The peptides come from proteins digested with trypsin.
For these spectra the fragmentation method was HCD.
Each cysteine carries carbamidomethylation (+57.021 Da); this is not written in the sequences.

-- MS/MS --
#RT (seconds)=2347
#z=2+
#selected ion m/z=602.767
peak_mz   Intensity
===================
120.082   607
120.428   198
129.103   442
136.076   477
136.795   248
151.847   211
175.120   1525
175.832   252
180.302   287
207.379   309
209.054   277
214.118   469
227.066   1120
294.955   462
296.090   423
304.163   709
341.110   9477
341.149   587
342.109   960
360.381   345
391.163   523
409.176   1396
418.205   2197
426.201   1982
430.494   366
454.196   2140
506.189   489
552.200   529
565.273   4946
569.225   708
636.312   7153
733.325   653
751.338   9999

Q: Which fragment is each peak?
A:
175.120: y1
304.163: y2
418.205: y3
565.273: y4
636.312: y5
751.338: y6
227.066: b2
341.110: b3
454.196: b4
569.225: b5
733.325: y6-H2O
209.054: b2-H2O
552.200: b5-NH3
426.201: a4
391.163: internal FNE
120.082: Imm-F

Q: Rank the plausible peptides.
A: [Gln->pyro-Glu]-QDNLDAFNER
Reliability: 99%
Also possible: nothing close

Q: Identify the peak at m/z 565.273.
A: m/z 565.273 represents y4, namely the last 4 residues (FNER), charge 1+.

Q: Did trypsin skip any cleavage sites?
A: Missed cleavages: none.

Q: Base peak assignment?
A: Assignment for m/z 751.338: y6, i.e. the last 6 residues (DAFNER), charge 1+.

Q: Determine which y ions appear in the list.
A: y1, y2, y3, y4, y5 and y6.